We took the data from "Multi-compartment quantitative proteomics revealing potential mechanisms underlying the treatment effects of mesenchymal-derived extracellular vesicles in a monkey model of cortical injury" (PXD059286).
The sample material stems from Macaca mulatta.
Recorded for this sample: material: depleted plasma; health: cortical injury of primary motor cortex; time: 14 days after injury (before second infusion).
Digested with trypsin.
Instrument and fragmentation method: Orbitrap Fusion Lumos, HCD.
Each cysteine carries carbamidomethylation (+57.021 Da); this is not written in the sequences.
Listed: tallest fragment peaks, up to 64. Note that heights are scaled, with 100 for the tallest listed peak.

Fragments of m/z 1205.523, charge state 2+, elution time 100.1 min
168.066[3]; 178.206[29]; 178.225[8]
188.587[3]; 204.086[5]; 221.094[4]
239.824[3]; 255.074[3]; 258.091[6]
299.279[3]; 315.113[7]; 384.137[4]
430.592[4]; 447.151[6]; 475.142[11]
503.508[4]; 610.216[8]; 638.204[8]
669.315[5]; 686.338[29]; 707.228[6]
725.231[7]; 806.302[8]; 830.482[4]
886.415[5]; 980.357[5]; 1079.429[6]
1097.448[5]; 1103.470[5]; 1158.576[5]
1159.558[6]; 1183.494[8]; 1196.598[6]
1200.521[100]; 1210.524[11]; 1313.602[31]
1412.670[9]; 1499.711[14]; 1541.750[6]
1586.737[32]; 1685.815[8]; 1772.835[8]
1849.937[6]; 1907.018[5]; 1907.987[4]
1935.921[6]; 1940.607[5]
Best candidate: PCGCYSVSSVLPGCAEPWNNR, probability 99%
PTMs: only the fixed ones; Measured neutral mass: 2409.031 Da; Order taken from the database: P1-C2, G13-C14, A15-E16, P17-R21
Peak annotations: 258.091 (b2), 315.113 (b3), 447.151 (a4), 475.142 (b4), 638.204 (b5), 669.315 (y5-NH3), 686.338 (y5), 707.228 (b6-H2O), 725.231 (b6), 806.302 (b7-H2O), 886.415 (y7), 980.357 (b9-H2O), 1079.429 (b10-H2O), 1097.448 (b10), 1103.470 (y9), 1183.494 (y10-NH3), 1200.521 (y10), 1210.524 (b11), 1313.602 (y11), 1412.670 (y12), 1499.711 (y13), 1586.737 (y14), 1685.815 (y15), 1772.835 (y16), 1935.921 (y17)